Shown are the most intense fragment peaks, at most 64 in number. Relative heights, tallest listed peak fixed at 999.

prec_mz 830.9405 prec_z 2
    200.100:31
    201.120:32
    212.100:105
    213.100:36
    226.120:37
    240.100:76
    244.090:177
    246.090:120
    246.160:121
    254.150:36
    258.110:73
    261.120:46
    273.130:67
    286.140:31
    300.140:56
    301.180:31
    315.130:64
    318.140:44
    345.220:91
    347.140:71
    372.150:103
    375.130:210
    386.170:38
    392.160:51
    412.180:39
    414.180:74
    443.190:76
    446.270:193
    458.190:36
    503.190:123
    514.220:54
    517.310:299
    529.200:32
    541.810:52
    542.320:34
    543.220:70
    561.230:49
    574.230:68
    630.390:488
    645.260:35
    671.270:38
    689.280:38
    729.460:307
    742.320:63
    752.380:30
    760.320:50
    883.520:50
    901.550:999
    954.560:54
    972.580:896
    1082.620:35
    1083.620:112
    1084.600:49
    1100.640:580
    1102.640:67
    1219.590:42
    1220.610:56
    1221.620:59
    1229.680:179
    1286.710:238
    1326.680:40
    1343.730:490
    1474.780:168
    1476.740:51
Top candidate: SVMGGEQAATVLATVAR
Est. probability: 0.99
Could also be: none found
Error: +3.0 ppm
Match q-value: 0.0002
Source protein: Methylcrotonoyl-CoA carboxylase beta chain, mitochondrial (Mccc2, Q5XIT9)
Location: 471-487
Precursor neutral mass: 1659.866 Da
Order taken from the database: S1-V2, A9-T10, A16-R17
Assignments: 246.160 -> y(2) | 345.220 -> y(3) | 446.270 -> y(4) | 517.310 -> y(5) | 630.390 -> y(6) | 729.460 -> y(7) | 901.550 -> y(9) | 972.580 -> y(10) | 1100.640 -> y(11) | 1229.680 -> y(12) | 1286.710 -> y(13) | 1343.730 -> y(14) | 1474.780 -> y(15) | 561.230 -> b(6) | 689.280 -> b(7) | 760.320 -> b(8) | 883.520 -> y(9)-H2O | 954.560 -> y(10)-H2O | 1082.620 -> y(11)-H2O | 1083.620 -> y(11)-NH3 | 541.810 -> y(11)-H2O²⁺ | 542.320 -> y(11)-NH3²⁺ | 1326.680 -> y(14)-NH3 | 300.140 -> b(3)-H2O | 414.180 -> b(5)-H2O | 543.220 -> b(6)-H2O | 671.270 -> b(7)-H2O | 742.320 -> b(8)-H2O | 244.090 -> internal GGE | 246.090 -> internal MGG | 258.110 -> internal EQ | 315.130 -> internal GEQ | 372.150 -> internal GGEQ | 375.130 -> internal MGGE

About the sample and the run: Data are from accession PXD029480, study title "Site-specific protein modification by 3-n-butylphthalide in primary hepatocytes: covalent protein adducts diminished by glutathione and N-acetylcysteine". The sample was prepared from Rattus norvegicus. The peptides come from proteins digested with trypsin. Note that the instrument was Q Exactive HF-X.